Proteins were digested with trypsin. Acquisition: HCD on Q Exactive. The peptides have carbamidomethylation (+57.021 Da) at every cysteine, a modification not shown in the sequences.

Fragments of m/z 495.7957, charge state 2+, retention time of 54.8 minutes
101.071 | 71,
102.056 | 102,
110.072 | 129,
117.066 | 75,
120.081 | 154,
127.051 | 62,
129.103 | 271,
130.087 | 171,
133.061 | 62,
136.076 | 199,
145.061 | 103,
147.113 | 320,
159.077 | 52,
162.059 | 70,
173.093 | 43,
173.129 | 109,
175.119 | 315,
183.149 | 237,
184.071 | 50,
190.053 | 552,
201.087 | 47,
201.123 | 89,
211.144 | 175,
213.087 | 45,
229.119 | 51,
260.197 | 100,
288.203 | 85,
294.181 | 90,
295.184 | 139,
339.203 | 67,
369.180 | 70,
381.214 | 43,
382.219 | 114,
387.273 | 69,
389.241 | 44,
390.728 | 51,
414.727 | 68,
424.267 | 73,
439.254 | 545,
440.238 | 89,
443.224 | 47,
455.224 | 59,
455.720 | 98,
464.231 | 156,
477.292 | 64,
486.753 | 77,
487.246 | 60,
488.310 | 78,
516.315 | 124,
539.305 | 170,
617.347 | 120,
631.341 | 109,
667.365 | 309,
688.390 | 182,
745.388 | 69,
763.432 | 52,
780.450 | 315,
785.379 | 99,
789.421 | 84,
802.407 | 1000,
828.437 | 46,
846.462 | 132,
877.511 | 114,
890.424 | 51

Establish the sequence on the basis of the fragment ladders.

Neutral mass 989.577 Da (precursor m/z 495.7957, 2+).

y fragments, read from the C-terminus, starting with one water and one proton (19.018):
y1 175.119: +156.101 = R
y3 440.238: +265.119 = a gap, perhaps H + Q
y4 539.305: +99.067 = V
y5 667.365: +128.060 = Q
y6 780.450: +113.085 = L/I
y7 877.511: +97.061 = P
From the last y ion up to MH+: 113.07 = L/I

From these steps alone: LPLQV<265.119>R. Each L may be isoleucine.

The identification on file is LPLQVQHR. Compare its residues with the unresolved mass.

- QH: calculated 265.117, observed 265.119
Calculated mass 989.577 Da; observed 989.577 Da.

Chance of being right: 0.99
Peaks accounted for: 175.119: y1, 440.238: y3, 539.305: y4, 667.365: y5, 780.450: y6, 390.728: y6 2+, 877.511: y7, 439.254: y7 2+, 211.144: b2, 763.432: y6-NH3, 382.219: y6-NH3 2+, 183.149: a2, 339.203: internal PLQ, 101.071: Q immonium, 110.072: H immonium